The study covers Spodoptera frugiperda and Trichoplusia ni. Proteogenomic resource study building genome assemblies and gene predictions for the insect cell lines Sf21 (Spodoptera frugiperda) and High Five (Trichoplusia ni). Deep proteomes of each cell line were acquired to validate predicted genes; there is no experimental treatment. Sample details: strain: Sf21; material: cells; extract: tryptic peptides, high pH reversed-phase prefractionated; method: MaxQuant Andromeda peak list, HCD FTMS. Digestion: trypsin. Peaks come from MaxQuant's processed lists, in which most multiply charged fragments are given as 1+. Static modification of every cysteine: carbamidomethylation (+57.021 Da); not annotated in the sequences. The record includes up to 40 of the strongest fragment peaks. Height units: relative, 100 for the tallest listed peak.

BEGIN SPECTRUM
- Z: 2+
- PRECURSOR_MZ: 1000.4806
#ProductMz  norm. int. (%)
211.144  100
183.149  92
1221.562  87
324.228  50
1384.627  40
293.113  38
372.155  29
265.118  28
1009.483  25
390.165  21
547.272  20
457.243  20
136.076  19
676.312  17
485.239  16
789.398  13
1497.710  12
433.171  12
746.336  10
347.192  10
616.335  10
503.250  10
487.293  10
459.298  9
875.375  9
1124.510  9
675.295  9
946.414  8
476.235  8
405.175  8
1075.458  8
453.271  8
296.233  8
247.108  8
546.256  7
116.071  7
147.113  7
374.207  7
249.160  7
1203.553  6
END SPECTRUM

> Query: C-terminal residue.
Lysine, K.

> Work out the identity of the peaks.
m/z 136.076: immonium Y
m/z 147.113: y1
m/z 183.149: internal-PI-28
m/z 211.144: internal-PI
m/z 265.118: a2
m/z 293.113: b2
m/z 324.228: internal-PII
m/z 347.192: y3
m/z 372.155: b3-18
m/z 374.207: internal-YPI
m/z 390.165: b3
m/z 433.171: internal-YPDG
m/z 476.235: y4
m/z 485.239: b4-18
m/z 487.293: internal-YPII
m/z 503.250: b4
m/z 546.256: internal-PDGYL
m/z 547.272: y5
m/z 616.335: b5
m/z 675.295: internal-PDGYLE
m/z 676.312: y6
m/z 789.398: y7
m/z 1009.483: y9
m/z 1124.510: y10
m/z 1203.553: y11-18
m/z 1221.562: y11
m/z 1384.627: y12
m/z 1497.710: y13

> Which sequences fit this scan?
  EYPIIYPDGYLEAEAEK	0.99

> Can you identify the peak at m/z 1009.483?
The ion y9 accounts for m/z 1009.483: the last 9 residues (GYLEAEAEK), charge 1+.

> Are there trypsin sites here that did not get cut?
Missed cleavages: none.